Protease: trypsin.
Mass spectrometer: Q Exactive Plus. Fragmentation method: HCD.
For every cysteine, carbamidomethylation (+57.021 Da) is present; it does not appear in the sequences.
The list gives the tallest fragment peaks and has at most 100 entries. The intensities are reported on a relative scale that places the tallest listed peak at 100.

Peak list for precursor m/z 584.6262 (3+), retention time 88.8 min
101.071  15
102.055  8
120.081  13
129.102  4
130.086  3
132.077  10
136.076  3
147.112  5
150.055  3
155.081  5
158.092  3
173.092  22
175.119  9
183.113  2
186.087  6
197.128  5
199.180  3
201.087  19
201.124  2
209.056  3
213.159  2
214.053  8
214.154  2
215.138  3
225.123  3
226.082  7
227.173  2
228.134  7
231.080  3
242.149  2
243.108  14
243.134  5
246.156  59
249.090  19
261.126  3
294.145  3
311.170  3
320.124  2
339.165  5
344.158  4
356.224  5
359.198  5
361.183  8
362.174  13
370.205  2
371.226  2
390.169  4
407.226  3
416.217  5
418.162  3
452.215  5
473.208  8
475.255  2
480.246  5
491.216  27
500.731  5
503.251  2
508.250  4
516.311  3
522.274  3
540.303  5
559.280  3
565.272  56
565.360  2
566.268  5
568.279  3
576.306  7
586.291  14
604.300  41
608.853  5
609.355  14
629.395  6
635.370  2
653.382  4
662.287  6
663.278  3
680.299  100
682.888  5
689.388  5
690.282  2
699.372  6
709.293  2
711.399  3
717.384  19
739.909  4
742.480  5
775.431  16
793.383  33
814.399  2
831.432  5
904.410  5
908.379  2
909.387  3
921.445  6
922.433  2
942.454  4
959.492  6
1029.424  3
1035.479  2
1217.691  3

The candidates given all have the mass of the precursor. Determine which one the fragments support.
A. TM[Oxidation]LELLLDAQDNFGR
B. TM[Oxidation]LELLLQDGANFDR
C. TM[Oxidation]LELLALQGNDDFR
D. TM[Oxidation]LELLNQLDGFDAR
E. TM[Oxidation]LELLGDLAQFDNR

Answer: D
How many b and y ions match? 7 for A, 7 for B, 7 for C, 16 for D and 7 for E.

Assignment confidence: firm, 99%
Ion assignments: 101.071 is Q immonium, 102.055 is E immonium, 120.081 is F immonium, 158.092 is y1-17, 175.119 is y1, 199.180 is LL-28 internal, 214.154 is QL-28 internal, 215.138 is LE-28 internal, 225.123 is LE-18 internal, 227.173 is LL internal, 228.134 is LN internal, 231.080 is b2-18, 242.149 is QL internal, 243.108 is NQ internal, 243.134 is LE internal, 246.156 is y2, 249.090 is b2, 261.126 is M[Oxidation]L internal, 320.124 is DGF internal, 361.183 is y3, 362.174 is b3, 390.169 is M[Oxidation]LE internal, 452.215 is y8-18^2, 473.208 is b4-18, 491.216 is b4, 503.251 is M[Oxidation]LEL internal, 508.250 is y4, 540.303 is b5-64, 565.272 is y5, 576.306 is a5, 586.291 is b5-18, 604.300 is b5, 653.382 is b6-64, 662.287 is y6-18, 663.278 is y6-17, 680.299 is y6, 689.388 is a6, 699.372 is b6-18, 717.384 is b6, 793.383 is y7, 814.399 is b7-17, 831.432 is b7, 904.410 is y8-17, 921.445 is y8, 942.454 is b8-17, 959.492 is b8, 1035.479 is y9